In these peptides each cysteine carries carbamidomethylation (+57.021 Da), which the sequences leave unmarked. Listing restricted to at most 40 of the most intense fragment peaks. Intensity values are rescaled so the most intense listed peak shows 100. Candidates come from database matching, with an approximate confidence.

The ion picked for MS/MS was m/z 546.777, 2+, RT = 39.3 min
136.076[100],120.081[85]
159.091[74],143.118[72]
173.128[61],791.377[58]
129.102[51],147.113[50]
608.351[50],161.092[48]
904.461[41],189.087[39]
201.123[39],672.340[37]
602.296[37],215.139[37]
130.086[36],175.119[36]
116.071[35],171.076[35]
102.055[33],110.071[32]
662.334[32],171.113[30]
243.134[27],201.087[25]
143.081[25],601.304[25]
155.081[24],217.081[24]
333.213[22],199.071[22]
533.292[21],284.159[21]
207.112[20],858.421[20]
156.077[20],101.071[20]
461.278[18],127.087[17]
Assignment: TSLEEAESVK
Confidence: firm
Competing matches: nothing close
Modifications: none; Formula: C45H77N11O20; Calculated monoisotopic mass: 1091.5346 Da; Intensity explained: 33%; Backbone bonds with an ion: 6 of 9; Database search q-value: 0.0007; Source protein: Bm7169, isoform g; Bm7169, isoform h (Bm7169, A0A4E9FUD2); Species: Brugia malayi; Neutral mass: 1091.539 Da
Peak identities: [(147.113, "y1"), (333.213, "y3"), (533.292, "y5"), (662.334, "y6"), (791.377, "y7"), (904.461, "y8"), (189.087, "b2"), (129.102, "y1-H2O"), (130.086, "y1-NH3"), (171.076, "b2-H2O"), (284.159, "b3-H2O"), (161.092, "a2"), (102.055, "imm. E")]

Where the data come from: The analysed material came from Brugia malayi. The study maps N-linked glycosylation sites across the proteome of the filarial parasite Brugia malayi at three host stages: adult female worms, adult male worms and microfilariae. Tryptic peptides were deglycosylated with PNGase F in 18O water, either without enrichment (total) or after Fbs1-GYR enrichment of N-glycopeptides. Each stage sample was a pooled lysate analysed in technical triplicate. Proteolysis was carried out with trypsin. Fragmentation by HCD; spectra measured on Q Exactive.